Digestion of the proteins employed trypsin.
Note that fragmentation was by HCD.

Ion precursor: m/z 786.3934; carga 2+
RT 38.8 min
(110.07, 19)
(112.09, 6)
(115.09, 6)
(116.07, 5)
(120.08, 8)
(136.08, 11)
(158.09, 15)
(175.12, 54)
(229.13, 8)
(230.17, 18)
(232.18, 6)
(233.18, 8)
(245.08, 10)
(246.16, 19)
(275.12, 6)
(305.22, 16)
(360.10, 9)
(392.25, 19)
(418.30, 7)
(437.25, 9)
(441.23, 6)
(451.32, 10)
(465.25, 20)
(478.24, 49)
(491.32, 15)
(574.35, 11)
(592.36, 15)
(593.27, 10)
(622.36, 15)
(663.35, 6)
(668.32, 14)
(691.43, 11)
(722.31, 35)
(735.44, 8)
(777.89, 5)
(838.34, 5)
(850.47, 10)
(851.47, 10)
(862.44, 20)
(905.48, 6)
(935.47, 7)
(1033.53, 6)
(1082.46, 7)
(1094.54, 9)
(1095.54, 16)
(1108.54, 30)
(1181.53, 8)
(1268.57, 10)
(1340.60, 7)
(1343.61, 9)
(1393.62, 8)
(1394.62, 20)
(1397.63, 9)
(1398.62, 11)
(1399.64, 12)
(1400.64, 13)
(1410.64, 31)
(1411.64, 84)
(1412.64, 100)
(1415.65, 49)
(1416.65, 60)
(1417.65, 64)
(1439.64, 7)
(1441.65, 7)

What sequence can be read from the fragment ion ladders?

For precursor m/z 786.3934 and charge 2+: neutral mass 1570.772 Da.

Start at 19.018 (water plus a proton) and follow the y series from the C-terminus:
y1 175.12: +156.10 = R
y2 246.16: +71.04 = A
y4 478.24: +232.08 = a gap (could be M + T, in either order)
y5 593.27: +115.03 = D
y6 722.31: +129.04 = E
Interval from the last y ion to the full peptide (MH+): 849.47 = an open gap

b ions in order from the N-terminus, measured from a proton (1.007):
b1 392.25: +391.24 = S with the terminal +304.21
b2 491.32: +99.07 = V
b3 622.36: +131.04 = M
b4 735.44: +113.08 = L/I
b5 850.47: +115.03 = D
b7 1094.54: +244.07 = a gap (could be D + E, or M(+15.99) + P, in either order)

These singly charged ions give only part of the sequence: [TMTpro]-SVMLDED[gap 232.08]AR. L stands for leucine or isoleucine, which have the same mass.

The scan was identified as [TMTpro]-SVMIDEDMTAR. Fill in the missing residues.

- MT: calculated 232.088, observed 232.08
Peptide mass: 1570.766 Da (calculated).

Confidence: 99%
Fragment matches:
175.12: y1
478.24: y4
722.31: y6
392.25: b1
246.16: y2
305.22: whole tag
622.36: b3
158.09: y1-NH3
491.32: b2
593.27: y5
851.47: b5 13C
850.47: b5
360.10: int(DED)
1094.54: b7
735.44: b4
229.13: y2-NH3
112.09: Imm-R-NH3